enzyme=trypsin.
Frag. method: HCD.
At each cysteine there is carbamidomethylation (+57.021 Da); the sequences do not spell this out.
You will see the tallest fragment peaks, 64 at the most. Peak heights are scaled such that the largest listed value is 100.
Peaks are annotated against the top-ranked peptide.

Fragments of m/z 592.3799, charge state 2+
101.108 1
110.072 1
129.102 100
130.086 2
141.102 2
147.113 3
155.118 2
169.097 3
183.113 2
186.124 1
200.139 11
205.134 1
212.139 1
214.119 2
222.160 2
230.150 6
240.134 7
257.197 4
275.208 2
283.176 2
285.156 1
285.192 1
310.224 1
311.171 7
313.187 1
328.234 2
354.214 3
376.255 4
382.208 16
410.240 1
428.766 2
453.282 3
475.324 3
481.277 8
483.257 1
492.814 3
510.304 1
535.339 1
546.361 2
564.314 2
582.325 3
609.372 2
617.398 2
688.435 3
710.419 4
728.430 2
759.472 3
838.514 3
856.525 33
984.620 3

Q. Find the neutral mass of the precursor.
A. Result 1182.745 Da; calc: (m/z − 1.00728) × 2.

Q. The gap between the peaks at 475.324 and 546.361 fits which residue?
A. Taking the difference yields 71.037, in agreement with alanine (A), residue mass 71.037.

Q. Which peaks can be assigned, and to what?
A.
101.108 → immonium K
129.102 → y_1-H2O
130.086 → y_1-NH3
147.113 → y_1
183.113 → b_2-NH3
200.139 → b_2
214.119 → internal-AAA
240.134 → internal-PAA
257.197 → y_2-H2O
275.208 → y_2
285.156 → internal-AAAA
310.224 → b_3-H2O
311.171 → internal-PAAA
313.187 → internal-AAAV
328.234 → b_3
376.255 → y_3
382.208 → internal-PAAAA
428.766 → y_9²⁺
475.324 → y_4
481.277 → internal-PAAAAV
492.814 → y_10²⁺
546.361 → y_5
617.398 → y_6
688.435 → y_7
759.472 → y_8
838.514 → y_9-H2O
856.525 → y_9
984.620 → y_10

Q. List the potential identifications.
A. AKKPAAAAVTKK
Probability correct: 99%
Alternatives: none in contention

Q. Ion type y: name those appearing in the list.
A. y1, y2, y3, y4, y5, y6, y7, y8, y9 and y10.

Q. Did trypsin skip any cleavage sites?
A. The peptide has 2, after K2 and K11.

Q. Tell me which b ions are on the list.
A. b2 and b3.

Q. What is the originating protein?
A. Histone H1.2 (H1-2, P15864), residues 158 to 169.